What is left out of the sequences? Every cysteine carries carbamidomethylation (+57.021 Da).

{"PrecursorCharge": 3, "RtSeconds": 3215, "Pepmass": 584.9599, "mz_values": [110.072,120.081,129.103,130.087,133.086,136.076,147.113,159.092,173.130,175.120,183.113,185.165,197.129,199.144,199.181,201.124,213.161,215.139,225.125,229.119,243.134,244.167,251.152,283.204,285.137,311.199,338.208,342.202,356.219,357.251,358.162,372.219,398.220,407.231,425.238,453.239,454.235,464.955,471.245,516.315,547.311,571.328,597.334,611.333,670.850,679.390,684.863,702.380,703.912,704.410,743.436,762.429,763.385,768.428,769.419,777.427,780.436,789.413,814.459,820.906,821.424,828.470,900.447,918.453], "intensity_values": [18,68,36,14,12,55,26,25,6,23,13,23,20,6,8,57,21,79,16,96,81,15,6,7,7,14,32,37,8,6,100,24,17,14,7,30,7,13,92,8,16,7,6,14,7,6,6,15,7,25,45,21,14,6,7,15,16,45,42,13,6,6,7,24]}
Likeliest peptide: IDWFDGKEFSGNPIK, probable, 90%
Modified residues: none; Elemental formula: C82H117N19O24; Theoretical neutral mass: 1751.8519 Da; Precursor error: +3.4 ppm; Share of listed intensity explained: 23%; Cleavages seen: 4 of 14; Protein match: RNA-binding protein FUS (FUS, P35637); Position in protein: 351-365; Neutral mass: 1751.858 Da
Assignments: 147.113 is y1 | 357.251 is y3 | 762.429 is y7 | 229.119 is b2 | 129.103 is y1-H2O | 130.087 is y1-NH3 | 597.334 is y6-H2O | 201.124 is a2 | 120.081 is imm(F) | 159.092 is imm(W)

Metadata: The specimen is from Homo sapiens. For these spectra the fragmentation method was HCD.